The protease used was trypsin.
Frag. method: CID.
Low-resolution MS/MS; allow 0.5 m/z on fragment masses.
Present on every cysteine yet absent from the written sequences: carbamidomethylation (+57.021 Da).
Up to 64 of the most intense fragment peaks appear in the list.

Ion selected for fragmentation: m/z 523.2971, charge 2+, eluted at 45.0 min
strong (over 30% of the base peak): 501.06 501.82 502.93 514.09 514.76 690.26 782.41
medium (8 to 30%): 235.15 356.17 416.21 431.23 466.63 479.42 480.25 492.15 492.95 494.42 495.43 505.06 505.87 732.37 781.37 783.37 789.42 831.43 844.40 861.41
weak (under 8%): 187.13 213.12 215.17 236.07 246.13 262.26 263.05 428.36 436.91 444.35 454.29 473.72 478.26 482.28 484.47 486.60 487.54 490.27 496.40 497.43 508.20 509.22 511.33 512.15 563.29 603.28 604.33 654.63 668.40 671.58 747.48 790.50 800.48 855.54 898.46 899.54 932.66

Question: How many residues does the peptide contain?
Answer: 9 residues long.

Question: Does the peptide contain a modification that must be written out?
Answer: Yes, it has carbamylation on K3.

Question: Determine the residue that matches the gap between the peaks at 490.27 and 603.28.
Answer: The residue mass of leucine or isoleucine (L/I) is 113.08, which matches the gap of 113.01.

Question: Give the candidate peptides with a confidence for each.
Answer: IAK[+43.0058]SLDEVK
Probability correct: 90%

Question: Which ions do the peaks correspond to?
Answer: 514.09 -> precursor-18^2+; 782.41 -> b7-18; 690.26 -> y6; 431.23 -> y7^2+; 861.41 -> y7; 466.63 -> y8^2+; 356.17 -> b3; 844.40 -> y7-17; 490.27 -> y4; 603.28 -> y5; 246.13 -> y2; 800.48 -> b7

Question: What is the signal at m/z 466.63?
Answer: It is y8^2+ at m/z 466.63: the last 8 residues (AKSLDEVK), charge 2+.

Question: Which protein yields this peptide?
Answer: Succinate--CoA ligase [ADP-forming] subunit beta (sucC, P80886), residues 62 to 70.